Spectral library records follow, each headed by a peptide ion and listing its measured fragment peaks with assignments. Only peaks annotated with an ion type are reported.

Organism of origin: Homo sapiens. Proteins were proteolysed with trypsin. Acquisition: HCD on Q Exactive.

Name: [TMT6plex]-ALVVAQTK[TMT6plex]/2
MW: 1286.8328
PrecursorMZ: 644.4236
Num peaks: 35
171.149 1 internal VV-CO
185.165 2 internal LV-CO
199.144 4 internal VV
200.104 1 internal AQ
213.160 4 internal LV
230.170 100 cleaved tag
273.212 28 a1
299.172 1 internal VAQ
301.208 72 b1
312.228 1 internal LVV
376.276 30 y1
386.297 20 a2
414.291 89 b2
459.313 1 y2-H2O
477.324 33 y2
485.365 19 a3
513.360 83 b3
584.435 4 a4
587.373 3 y3-H2O
588.356 7 y3-NH3
605.383 26 y3
612.428 46 b4
635.417 3 prec-H2O++
655.471 1 a5
658.408 1 y4-H2O
659.393 2 y4-NH3
676.419 50 y4
683.466 26 b5
758.464 1 y5-NH3
775.488 46 y5
783.529 4 a6
811.524 15 b6
874.556 21 y6
912.570 5 b7
987.641 21 y7
Confidence in the match: 99%

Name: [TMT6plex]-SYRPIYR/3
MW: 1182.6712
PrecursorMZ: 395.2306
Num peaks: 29
136.076 63 immonium Y
157.108 2 y1-H2O
158.092 13 y1-NH3
175.119 51 y1
183.149 27 internal PI-CO
211.144 13 internal PI
230.170 28 cleaved tag
274.663 14 y4++
289.207 12 a1
317.202 41 b1
318.686 19 b3++
320.171 2 y2-H2O
321.156 24 y2-NH3
338.182 39 y2
344.199 6 y5-NH3++
352.712 3 y5++
358.699 2 b4-NH3++
367.213 6 b4++
423.755 6 b5++
434.242 10 y6++
451.266 24 y3
462.255 2 b2-H2O
480.265 29 b2
530.310 2 y4-H2O
531.291 13 y4-NH3
548.319 100 y4
619.340 29 b3-NH3
687.392 8 y5-NH3
850.457 8 y6-NH3
Confidence in the match: 99%